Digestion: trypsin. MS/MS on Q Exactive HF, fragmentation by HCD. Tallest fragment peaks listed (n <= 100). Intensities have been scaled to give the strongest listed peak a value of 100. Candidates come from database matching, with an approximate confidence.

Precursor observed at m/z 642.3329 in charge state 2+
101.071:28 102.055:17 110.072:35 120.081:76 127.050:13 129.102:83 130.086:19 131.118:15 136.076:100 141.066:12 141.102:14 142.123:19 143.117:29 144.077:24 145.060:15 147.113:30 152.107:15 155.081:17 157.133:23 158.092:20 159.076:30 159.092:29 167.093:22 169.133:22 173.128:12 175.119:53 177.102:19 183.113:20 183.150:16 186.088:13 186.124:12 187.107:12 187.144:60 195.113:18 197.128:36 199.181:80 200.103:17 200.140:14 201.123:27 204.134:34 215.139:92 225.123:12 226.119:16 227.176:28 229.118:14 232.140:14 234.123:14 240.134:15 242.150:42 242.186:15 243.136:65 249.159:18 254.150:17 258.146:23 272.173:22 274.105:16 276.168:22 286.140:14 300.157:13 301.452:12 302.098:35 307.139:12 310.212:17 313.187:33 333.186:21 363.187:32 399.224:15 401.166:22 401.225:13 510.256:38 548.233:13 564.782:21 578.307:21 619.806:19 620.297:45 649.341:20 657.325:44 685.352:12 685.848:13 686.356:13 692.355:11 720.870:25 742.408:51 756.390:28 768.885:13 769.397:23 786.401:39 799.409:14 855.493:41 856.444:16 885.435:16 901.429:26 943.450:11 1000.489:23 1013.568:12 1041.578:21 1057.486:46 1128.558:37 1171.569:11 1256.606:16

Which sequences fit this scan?
LLD(cam)EVFFSEK [90%]

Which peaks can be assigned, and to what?
y1 147.113, y3 363.187, y4 510.256, y5 657.325, y6 756.390, y7 885.435, y8 1057.486, b2 227.176, b3 399.224, y1-H2O 129.102, y1-NH3 130.086, y2-H2O 258.146, a2 199.181, imm. E 102.055, imm. F 120.081

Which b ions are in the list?
b2 and b3.

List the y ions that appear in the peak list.
y1, y3, y4, y5, y6, y7 and y8.